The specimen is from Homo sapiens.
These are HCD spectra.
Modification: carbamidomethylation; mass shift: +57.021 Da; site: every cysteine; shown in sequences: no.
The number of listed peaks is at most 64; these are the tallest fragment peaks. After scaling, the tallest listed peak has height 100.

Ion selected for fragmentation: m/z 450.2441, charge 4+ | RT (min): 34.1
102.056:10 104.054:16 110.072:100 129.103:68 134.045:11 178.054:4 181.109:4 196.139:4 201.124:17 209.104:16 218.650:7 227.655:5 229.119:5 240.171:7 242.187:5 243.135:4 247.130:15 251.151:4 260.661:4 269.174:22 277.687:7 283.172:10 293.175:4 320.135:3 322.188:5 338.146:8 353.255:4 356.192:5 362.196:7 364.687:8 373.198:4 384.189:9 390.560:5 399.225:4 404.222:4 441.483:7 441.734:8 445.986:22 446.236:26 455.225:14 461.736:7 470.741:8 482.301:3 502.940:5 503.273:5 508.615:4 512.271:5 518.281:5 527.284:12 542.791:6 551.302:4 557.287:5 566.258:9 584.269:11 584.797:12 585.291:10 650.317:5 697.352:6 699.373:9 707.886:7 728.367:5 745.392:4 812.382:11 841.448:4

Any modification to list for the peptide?
The answer is no.

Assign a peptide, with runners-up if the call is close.
KKLEMDLKDLEAHID
Assignment confidence: near certain

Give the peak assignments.
imm E (102.056), imm M (104.054), imm H (110.072), b2(2+) (129.103), y1 (134.045), internal-AH-28 (181.109), internal-AH (209.104), y2-18 (229.119), b2-17 (240.171), internal-KL (242.187), internal-LE (243.135), y2 (247.130), internal-HI (251.151), internal-EAH-18 (320.135), internal-AHI (322.188), internal-EAH (338.146), b3-17 (353.255), b6-17(2+) (364.687), b6(2+) (373.198), y3 (384.189), precursor-17(4+) (445.986), precursor-17(4+) iso1 (446.236), y4 (455.225), y8-18(2+) (461.736), y8(2+) (470.741), b4-17 (482.301), y9-18(2+) (518.281), y9(2+) (527.284), b9-17(2+) (542.791), b9(2+) (551.302), y14(3+) (557.287), y5-18 (566.258), y5 (584.269), y10(2+) (584.797), y11(2+) (650.317), y6 (697.352), b12-17(2+) (699.373), b12(2+) (707.886), b6-17 (728.367), b6 (745.392), y7 (812.382), b7-17 (841.448)

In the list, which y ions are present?
y1, y2, y3, y4, y5, y6, y7, y8, y9, y10, y11 and y14.

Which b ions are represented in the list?
b2, b6, b9 and b12.

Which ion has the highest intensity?
The ion at m/z 110.072 is imm H, corresponding to the immonium ion of histidine.